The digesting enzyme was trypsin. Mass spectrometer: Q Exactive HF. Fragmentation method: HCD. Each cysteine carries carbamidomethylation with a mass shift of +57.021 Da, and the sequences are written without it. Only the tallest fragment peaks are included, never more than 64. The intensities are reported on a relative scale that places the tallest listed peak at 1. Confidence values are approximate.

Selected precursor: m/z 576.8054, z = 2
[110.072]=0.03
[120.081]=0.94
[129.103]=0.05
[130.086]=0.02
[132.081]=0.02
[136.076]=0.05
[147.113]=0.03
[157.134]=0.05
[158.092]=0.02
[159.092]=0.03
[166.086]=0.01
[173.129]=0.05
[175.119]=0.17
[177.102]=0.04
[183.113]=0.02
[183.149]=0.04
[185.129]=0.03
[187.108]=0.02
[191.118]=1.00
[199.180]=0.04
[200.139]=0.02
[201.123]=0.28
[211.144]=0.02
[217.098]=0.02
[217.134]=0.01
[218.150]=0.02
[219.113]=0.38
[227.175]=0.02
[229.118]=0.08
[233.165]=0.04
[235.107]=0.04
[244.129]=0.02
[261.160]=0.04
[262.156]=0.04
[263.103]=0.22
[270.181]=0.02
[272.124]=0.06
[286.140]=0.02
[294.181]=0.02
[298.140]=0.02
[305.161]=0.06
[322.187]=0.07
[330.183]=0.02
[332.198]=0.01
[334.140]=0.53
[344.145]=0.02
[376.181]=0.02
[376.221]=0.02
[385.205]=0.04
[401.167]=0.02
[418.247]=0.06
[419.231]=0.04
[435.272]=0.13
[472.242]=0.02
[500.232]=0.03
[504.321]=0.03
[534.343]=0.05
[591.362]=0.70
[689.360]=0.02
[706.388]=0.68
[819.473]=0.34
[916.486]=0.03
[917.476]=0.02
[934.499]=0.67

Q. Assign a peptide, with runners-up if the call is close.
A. AFDIDGVLFR
Confidence: 0.99
Other contenders: none in contention

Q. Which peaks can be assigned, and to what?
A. Imm-F 120.081; y1-NH3 158.092; y1 175.119; a2 191.118; int DI-CO 201.123; b2 219.113; int DI 229.118; int LF-CO 233.165; int FD-CO 235.107; int LF 261.160; int FD 263.103; int GVL 270.181; int DGV 272.124; int IDG 286.140; y2-NH3 305.161; y2 322.187; b3 334.140; int DID 344.145; int IDGV 385.205; int DIDG 401.167; y3-NH3 418.247; y3 435.272; y4 534.343; y5 591.362; y6-NH3 689.360; y6 706.388; y7 819.473; y8-H2O 916.486; y8-NH3 917.476; y8 934.499

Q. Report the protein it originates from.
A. Mitochondrial hydrolase YKR070W (YKR070W, P36151), residues 17 to 26.